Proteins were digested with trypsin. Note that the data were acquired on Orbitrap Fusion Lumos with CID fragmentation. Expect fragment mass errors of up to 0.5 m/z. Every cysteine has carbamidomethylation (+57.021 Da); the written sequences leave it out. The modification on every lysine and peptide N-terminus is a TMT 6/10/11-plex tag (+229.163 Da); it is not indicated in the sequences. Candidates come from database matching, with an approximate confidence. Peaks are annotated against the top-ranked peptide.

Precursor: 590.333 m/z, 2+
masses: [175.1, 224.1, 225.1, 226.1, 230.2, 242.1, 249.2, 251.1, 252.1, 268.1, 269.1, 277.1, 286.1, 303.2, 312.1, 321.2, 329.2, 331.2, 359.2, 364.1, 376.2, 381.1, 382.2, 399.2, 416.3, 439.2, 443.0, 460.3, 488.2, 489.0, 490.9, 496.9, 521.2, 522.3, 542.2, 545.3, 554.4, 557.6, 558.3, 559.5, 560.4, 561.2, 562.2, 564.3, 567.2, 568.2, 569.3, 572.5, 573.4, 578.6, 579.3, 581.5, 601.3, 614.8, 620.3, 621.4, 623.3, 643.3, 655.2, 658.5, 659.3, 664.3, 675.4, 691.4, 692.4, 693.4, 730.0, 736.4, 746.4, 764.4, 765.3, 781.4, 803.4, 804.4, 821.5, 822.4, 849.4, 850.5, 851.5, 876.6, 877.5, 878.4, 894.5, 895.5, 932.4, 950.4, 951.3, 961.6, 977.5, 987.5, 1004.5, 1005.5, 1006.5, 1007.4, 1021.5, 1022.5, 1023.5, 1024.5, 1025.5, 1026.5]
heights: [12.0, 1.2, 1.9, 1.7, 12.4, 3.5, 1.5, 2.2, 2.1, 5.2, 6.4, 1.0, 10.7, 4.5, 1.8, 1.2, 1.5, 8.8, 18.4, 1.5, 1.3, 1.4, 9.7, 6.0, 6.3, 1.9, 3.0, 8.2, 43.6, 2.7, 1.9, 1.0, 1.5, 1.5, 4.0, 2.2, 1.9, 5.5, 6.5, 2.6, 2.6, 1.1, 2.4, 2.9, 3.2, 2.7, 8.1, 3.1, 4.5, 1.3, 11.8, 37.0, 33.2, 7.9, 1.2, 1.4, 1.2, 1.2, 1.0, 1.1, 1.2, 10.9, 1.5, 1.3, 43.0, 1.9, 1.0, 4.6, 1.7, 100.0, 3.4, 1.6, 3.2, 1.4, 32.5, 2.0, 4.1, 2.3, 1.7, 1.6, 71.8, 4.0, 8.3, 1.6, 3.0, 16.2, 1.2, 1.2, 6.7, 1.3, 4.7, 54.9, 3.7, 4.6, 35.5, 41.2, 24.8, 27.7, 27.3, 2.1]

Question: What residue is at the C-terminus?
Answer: Arginine (R)

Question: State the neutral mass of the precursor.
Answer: 1178.651 Da, from (m/z − 1.00728) × 2.

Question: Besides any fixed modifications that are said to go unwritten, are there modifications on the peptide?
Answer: No.

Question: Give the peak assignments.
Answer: y1 at 175.1; y2-NH3 at 286.1; y2 at 303.2; a1 at 331.2; b1 at 359.2; y3-NH3 at 399.2; y3 at 416.3; a2 at 460.3; b2 at 488.2; b2 isotope at 489.0; y4-NH3 at 562.2; a3 at 573.4; y4 at 579.3; p-H2O++ at 581.5; b3 at 601.3; y5 at 692.4; y5 isotope at 693.4; a4 at 736.4; b4 at 764.4; b4 isotope at 765.3; y6-H2O at 803.4; y6 at 821.5; y6 isotope at 822.4; a5 at 849.4; b5 at 877.5; b5 isotope at 878.4; a6 at 977.5; b6 at 1005.5; b6 isotope at 1006.5

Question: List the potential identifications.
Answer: EELYLQR
Est. probability: 0.99

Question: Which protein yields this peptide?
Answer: Structural maintenance of chromosomes protein 4 (SMC4, Q9NTJ3), residues 1100 to 1106.

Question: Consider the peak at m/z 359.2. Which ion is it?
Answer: The signal at m/z 359.2 corresponds to b1, namely the first residue (E), charge 1+.

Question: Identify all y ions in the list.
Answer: y1, y2, y3, y4, y5 and y6.

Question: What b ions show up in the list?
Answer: b1, b2, b3, b4, b5 and b6.